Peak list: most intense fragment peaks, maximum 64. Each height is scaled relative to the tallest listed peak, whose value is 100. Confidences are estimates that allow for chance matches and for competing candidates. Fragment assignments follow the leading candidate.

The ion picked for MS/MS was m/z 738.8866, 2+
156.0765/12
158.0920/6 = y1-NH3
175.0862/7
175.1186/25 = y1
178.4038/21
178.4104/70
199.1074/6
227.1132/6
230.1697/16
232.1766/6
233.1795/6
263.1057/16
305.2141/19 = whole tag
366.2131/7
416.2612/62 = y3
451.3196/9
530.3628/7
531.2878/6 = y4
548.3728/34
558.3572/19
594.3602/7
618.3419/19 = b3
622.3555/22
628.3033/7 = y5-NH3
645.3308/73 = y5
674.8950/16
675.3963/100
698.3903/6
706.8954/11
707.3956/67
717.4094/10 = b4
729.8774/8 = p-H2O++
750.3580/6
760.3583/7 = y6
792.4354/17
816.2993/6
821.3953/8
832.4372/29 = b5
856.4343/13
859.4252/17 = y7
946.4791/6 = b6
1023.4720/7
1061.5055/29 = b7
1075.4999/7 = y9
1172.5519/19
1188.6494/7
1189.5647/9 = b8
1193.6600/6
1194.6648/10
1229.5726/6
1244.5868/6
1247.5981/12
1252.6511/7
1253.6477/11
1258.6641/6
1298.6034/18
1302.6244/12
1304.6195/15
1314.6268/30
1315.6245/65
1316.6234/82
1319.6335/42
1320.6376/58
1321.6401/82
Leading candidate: (+304.21)-PSEVDNDQLR (prob. 99%)
Calculated mass: 1475.7541 Da | Mass error: +3.1 ppm | Matched intensity: 25% | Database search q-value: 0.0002 | Source protein: Histone-lysine N-methyltransferase SETMAR (SETMAR, Q53H47) | Residues: 409-418 | Order not shown by the fragments: S2-E3

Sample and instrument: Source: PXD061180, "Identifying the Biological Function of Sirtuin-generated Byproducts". In terms of species, the sample is from Homo sapiens. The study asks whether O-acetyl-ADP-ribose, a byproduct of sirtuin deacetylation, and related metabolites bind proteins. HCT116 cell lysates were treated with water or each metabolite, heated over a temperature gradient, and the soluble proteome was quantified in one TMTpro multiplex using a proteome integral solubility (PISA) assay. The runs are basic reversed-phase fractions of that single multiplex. Sample conditions: strain: HCT116; material: cell lysate; extract: soluble fraction after 48-58 °C heat gradient; multiplexed treatments: water control, O-acetyl-ADP-ribose, ADP-ribose, nicotinamide, NAD, AMP (1 mM each). Peptides were produced with trypsin as the protease. Which instrument and fragmentation? Orbitrap Fusion Lumos and HCD.